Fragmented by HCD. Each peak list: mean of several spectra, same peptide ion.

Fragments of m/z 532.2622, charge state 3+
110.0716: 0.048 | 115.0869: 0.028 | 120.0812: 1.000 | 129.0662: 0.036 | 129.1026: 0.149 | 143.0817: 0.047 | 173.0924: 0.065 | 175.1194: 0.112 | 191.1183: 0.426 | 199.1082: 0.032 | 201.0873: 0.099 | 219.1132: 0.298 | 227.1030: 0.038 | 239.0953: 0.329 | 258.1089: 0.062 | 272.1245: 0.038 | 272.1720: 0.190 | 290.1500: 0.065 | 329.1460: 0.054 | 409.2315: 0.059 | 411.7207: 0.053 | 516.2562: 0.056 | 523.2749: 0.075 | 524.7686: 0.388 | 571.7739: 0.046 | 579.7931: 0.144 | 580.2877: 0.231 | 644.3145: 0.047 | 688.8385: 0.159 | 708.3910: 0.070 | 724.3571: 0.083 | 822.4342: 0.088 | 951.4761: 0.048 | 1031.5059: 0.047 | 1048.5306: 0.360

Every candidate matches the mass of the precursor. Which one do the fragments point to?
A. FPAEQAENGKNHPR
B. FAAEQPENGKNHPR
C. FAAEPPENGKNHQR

The answer is FAAEQPENGKNHPR, option B. Matches (b and y ions) = 10 for A, 14 for B and 6 for C.

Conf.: confident, 99%
What each peak is: 110.07 = H immonium, 115.09 = internal AA-CO, 120.08 = F immonium, 143.08 = internal AA, 173.09 = internal AE-CO, 175.12 = y1+, 191.12 = a2+, 199.11 = internal PE-CO, 201.09 = internal AE, 219.11 = b2+, 227.10 = internal PE, 258.11 = internal EQ, 272.12 = internal AAE, 272.17 = y2+, 290.15 = b3+, 329.15 = internal AEQ, 409.23 = y3+, 411.72 = y7++, 516.26 = y9-NH3++, 523.27 = y4+, 524.77 = y9++, 579.79 = y10-H2O++, 580.29 = y10-NH3++, 688.84 = y12++, 708.39 = y6+, 724.36 = y13++, 822.43 = y7+, 951.48 = y8+, 1031.51 = y9-NH3+, 1048.53 = y9+